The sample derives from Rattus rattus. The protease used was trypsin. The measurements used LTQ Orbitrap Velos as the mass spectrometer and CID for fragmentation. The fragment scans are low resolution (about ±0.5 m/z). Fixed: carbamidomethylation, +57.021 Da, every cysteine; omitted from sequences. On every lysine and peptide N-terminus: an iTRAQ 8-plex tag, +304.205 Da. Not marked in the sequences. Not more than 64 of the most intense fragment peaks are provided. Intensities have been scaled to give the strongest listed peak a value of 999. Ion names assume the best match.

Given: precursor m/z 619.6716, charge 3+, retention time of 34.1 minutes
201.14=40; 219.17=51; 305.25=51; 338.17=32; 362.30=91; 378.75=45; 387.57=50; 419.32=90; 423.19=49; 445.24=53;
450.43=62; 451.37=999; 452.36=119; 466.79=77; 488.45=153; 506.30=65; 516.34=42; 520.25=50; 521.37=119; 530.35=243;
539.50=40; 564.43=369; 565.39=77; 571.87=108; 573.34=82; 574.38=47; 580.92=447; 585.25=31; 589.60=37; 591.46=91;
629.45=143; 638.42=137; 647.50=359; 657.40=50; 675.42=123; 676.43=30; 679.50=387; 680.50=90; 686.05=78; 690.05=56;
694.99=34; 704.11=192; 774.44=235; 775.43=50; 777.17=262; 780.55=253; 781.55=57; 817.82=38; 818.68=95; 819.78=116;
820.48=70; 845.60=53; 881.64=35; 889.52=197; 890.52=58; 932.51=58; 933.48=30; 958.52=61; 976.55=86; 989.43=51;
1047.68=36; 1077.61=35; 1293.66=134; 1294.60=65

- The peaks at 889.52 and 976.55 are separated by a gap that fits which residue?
  Subtraction gives 87.03, which matches the residue mass of serine (S) (87.03).

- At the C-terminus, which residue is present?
  Lysine (K).

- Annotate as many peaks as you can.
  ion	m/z
y1 +K	451.37
y2 +I	564.43
y3 +D	679.50
y4 +T	780.55
y5 +T	881.64
b1 +G	362.30
b3 +PD	574.38
b4 +T	675.42
b5 +V	774.44
b6 +D	889.52
b6^2	445.24
b7 +S	976.55
b8 +T	1077.61
b8^2	539.50
b10 +TD	1293.66
b10^2	647.50
b11^2 +I	704.11
b4-18	657.40
b7-18	958.52
b8-18^2	530.35
b9-18^2	580.92
b10-18^2	638.42
b11-18^2	694.99
y1 13C	452.36
y2 13C	565.39
b4 13C	676.43
y3 13C	680.50
b5 13C	775.43
y4 13C	781.55
b6 13C	890.52
b10 13C	1294.60

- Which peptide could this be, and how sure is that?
  1. GPDTVDSTTDIK	99%

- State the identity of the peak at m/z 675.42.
  At m/z 675.42 the ion is b4, which denotes the first 4 residues (GPDT), charge 1+.

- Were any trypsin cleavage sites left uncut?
  The peptide contains none.

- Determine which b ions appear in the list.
  b1, b3, b4, b5, b6, b7, b8, b10 and b11.

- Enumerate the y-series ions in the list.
  y1, y2, y3, y4 and y5.